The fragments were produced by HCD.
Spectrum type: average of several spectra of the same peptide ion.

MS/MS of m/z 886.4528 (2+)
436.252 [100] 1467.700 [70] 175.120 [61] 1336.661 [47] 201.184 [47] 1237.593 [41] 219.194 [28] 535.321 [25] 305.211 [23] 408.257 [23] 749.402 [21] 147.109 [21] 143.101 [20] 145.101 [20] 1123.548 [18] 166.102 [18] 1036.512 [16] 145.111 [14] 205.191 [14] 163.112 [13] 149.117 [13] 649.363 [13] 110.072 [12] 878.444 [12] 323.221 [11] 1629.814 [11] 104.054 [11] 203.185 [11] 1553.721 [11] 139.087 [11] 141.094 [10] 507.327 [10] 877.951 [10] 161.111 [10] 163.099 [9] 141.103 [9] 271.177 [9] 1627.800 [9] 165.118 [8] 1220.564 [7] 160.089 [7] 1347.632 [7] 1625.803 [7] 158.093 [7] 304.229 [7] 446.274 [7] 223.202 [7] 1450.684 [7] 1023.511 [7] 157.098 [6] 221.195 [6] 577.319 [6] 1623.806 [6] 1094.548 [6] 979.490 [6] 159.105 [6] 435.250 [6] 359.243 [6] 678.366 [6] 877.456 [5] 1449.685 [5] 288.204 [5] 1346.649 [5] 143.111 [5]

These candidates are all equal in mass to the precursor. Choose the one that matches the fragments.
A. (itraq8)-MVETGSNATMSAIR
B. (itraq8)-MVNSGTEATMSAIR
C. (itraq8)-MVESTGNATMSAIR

Chosen: B ((itraq8)-MVNSGTEATMSAIR). b and y ions matched: 13 for A, 18 for B and 13 for C.

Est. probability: 0.99
Peak labels: 175.120 (y1), 288.204 (y2), 359.243 (y3), 446.274 (y4), 577.319 (y5), 678.366 (y6), 749.402 (y7), 878.444 (y8), 979.490 (y9), 1036.512 (y10), 1123.548 (y11), 1237.593 (y12), 1336.661 (y13), 436.252 (b1), 535.321 (b2), 649.363 (b3), 1023.511 (b7), 1094.548 (b8), 158.093 (y1-NH3), 271.177 (y2-NH3), 1220.564 (y12-NH3), 1467.700 (b12-NH3), 408.257 (a1), 507.327 (a2), 877.456 (parent-H2O++), 877.951 (parent-NH3++), 104.054 (Imm-M), 305.211 (intact tag)